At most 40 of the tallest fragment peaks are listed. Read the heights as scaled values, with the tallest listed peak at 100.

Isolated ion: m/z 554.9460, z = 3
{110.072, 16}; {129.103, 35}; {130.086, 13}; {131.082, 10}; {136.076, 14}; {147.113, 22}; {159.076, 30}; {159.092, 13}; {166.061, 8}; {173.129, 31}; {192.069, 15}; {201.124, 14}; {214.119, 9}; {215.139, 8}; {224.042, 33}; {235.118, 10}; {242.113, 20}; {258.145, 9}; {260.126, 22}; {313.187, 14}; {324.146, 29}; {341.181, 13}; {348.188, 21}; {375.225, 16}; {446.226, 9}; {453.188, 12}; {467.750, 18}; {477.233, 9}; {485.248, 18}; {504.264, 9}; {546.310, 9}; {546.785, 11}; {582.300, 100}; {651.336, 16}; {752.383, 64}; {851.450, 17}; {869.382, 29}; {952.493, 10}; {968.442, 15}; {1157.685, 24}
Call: WHELSTDVLPHGGSK (99%)
Modified residues: none; Calculated mass: 1661.8162 Da; Share of listed intensity explained: 41%; Cleavages seen: 8 of 14; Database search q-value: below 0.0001; Species: Bacillus subtilis
Ion assignments: 110.072 = immonium H, 129.103 = y1-H2O, 130.086 = y1-NH3, 147.113 = y1, 159.092 = immonium W, 324.146 = b2, 348.188 = y4, 453.188 = b3, 485.248 = y5, 582.300 = y6, 869.382 = b7, 968.442 = b8

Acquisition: Sample from Bacillus subtilis subsp. subtilis str. 168. Sample conditions: strain: 168. Proteins were cut into peptides with trypsin. The measurements were made on Q Exactive.